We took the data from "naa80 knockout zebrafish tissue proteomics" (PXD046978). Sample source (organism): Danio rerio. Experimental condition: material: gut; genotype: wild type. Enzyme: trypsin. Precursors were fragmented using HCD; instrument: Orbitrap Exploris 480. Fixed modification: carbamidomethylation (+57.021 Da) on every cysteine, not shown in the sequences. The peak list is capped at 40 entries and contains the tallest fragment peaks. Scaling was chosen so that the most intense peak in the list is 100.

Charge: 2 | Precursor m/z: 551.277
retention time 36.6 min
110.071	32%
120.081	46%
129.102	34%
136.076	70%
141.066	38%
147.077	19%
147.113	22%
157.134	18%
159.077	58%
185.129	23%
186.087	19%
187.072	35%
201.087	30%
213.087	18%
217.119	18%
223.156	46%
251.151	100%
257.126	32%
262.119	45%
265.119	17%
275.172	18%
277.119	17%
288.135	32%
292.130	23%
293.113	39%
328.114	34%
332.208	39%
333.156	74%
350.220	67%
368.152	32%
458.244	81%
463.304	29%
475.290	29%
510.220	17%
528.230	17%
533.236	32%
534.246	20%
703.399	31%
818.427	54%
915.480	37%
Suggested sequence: GEPDDISIQK, very strong, 99%
Mods: none
Neutral mass: 1100.539 Da
Cleavage: one end was not made by the enzyme
Matched peaks:
129.102  y1-H2O
147.113  y1
159.077  a2
187.072  b2
275.172  y2
328.114  int PDD
458.244  y8²⁺
475.290  y4
528.230  int PDDIS
703.399  y6
818.427  y7
915.480  y8